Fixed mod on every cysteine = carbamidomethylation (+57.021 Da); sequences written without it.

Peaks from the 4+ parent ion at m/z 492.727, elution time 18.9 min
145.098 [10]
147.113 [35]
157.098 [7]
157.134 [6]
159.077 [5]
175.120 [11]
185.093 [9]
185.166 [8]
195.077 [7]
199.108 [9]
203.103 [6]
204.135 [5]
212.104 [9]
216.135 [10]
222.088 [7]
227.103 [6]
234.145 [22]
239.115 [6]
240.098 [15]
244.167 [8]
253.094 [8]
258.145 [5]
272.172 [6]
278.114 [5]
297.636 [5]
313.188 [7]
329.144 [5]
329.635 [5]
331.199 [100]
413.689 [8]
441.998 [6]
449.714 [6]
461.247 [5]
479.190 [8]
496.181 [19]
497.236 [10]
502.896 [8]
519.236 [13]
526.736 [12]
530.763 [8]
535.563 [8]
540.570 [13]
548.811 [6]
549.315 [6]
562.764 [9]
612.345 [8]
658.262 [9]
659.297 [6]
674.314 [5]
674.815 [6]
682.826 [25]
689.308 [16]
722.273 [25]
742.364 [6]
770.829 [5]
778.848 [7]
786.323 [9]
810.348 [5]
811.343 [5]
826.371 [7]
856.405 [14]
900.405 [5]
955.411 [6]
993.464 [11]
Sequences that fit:
#1 QQM[Oxidation]DRQLPEHDQDPSK	very high, 99%
Calculated mass: 1966.8803 Da
Share of listed intensity explained: 57%
Observed mass: 1966.879 Da
Ion assignments:
- y1, 147.113
- y2, 234.145
- y3, 331.199
- y6, 689.308
- y7, 826.371
- y7^2, 413.689
- y8, 955.411
- y9^2, 526.736
- y2-H2O, 216.135
- y3-H2O, 313.188
- y3-H2O^2, 157.098
- b2-H2O, 239.115
- b2-NH3, 240.098
- b5-NH3, 658.262
- b5-H2O^2, 329.144
- b5-NH3^2, 329.635
- b6-NH3, 786.323
- b7-H2O^2, 449.714
- b9-H2O^2, 562.764
- b13-H2O^2, 810.348
- int(PS), 185.093
- int(PE-CO), 199.108
- int(PE), 227.103
- int(HD), 253.094
- int(PEHD), 479.190
- int(HDQD), 496.181
- int(PEHDQD), 722.273

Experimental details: The sample material stems from Sparus aurata. Sample details: material: skin mucus; treatment: hypoxia. The proteins underwent trypsin digestion. MS/MS acquired on Q Exactive.